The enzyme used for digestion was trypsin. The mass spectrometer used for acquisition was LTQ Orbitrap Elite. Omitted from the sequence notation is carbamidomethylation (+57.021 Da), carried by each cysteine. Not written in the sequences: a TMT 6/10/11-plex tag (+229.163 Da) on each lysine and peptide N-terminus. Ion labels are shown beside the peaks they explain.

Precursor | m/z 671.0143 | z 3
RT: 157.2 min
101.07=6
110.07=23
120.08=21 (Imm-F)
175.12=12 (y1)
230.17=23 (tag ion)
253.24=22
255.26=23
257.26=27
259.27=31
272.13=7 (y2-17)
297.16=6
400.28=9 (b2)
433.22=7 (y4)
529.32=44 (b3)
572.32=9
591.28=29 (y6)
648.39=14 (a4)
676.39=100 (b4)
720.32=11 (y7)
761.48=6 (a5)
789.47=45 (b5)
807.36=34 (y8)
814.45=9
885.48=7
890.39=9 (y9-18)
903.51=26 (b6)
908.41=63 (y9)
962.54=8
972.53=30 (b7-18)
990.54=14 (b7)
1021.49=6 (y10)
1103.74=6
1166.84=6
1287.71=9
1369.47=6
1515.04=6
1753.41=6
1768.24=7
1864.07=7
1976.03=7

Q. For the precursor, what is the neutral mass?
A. Result 2010.021 Da; calc: (m/z − 1.00728) × 3.

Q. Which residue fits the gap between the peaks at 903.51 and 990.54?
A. The gap is 87.03, which matches serine (S), residue mass 87.03.

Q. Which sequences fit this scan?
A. GIEFLNSITSEGTSGNR
Match confidence: almost certain, 99%

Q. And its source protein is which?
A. Calpain-5 (MGAL_10B035565, A0A8B6C5I5), residues 537 to 553 (shared; other genes: 1).

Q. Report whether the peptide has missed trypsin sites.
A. Missed sites: 0.

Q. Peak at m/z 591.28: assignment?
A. It is y6 at m/z 591.28: the last 6 residues (GTSGNR), charge 1+.

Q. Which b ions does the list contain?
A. b2, b3, b4, b5, b6 and b7.